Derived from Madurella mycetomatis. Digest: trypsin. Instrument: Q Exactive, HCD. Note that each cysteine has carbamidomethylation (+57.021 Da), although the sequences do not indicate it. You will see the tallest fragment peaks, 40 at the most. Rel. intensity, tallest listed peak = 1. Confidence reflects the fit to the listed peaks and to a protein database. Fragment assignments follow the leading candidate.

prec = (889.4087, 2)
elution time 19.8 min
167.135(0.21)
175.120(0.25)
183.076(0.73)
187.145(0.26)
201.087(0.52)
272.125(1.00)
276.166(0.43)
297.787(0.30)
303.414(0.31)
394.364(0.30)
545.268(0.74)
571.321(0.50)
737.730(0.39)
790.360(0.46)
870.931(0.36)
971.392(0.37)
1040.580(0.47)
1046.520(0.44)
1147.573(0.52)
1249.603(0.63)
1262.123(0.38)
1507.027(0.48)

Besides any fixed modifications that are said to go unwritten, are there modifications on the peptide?
Yes. To be listed: acetylation on the N-terminus.

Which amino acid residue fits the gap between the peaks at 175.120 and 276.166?
The spacing comes out at 101.046. That corresponds to threonine (T), residue mass 101.048.

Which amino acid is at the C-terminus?
R, that is, arginine.

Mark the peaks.
175.120 (y1); 183.076 (b2-H2O); 201.087 (b2); 272.125 (b3); 276.166 (y2); 790.360 (y6); 1046.520 (y8); 1147.573 (y9)

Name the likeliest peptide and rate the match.
(ac)-SAAEETTKQEQQETR
Assignment confidence: 0.90

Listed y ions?
y1, y2, y6, y8 and y9.

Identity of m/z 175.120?
The peak at m/z 175.120 is assigned to y1, which represents the last residue (R), charge 1+.